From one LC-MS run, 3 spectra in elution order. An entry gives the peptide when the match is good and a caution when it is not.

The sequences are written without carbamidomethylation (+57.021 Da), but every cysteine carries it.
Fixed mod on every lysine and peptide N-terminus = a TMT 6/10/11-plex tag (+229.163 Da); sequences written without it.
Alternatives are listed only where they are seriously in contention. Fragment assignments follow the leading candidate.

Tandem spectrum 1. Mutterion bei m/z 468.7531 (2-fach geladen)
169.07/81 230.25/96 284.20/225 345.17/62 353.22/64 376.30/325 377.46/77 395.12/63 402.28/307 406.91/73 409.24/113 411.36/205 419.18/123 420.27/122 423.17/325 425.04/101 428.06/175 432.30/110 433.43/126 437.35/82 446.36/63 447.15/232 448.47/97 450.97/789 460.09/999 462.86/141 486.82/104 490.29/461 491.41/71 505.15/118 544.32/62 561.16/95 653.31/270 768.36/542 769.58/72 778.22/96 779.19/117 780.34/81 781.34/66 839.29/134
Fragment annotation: nothing assigned
Match: no confident match

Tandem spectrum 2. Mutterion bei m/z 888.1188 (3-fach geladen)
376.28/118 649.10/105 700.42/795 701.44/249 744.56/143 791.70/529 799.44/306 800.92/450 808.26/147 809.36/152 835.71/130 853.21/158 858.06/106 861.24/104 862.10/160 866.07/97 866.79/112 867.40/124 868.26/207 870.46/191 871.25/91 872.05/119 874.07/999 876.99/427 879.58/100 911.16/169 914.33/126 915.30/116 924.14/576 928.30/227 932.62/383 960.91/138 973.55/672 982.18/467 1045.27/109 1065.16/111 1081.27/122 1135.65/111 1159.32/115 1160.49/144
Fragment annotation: nothing assigned
Match: no peptide assigned

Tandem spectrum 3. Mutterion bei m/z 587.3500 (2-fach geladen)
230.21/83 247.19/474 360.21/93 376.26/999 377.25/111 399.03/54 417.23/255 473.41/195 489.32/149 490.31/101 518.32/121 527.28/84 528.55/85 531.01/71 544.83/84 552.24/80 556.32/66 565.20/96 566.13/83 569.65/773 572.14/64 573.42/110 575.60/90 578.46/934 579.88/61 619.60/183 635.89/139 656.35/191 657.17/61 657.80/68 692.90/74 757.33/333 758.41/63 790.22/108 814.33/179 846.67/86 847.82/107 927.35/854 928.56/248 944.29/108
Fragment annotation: nothing assigned
Match: unknown

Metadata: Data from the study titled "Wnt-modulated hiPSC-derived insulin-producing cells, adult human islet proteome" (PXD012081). Species of origin: Homo sapiens. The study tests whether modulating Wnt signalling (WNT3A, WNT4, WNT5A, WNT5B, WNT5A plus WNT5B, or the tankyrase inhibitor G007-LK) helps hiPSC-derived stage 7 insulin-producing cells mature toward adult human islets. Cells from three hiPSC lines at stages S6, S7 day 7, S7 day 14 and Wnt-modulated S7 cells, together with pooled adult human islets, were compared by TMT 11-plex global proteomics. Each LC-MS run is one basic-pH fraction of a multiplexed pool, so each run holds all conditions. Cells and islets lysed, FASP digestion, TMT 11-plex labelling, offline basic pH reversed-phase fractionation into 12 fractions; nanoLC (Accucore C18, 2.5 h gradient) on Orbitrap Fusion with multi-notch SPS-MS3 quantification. Recorded for this sample: run type: fraction series; material: hiPSC-derived pancreatic endocrine cells and adult pancreatic islets (mixed in TMT pool); extract: basic pH reversed-phase peptide fraction. Proteins were digested with trypsin. Tandem mass spectra were obtained on Orbitrap Fusion by means of CID fragmentation. Fragment m/z values are accurate only to about 0.5.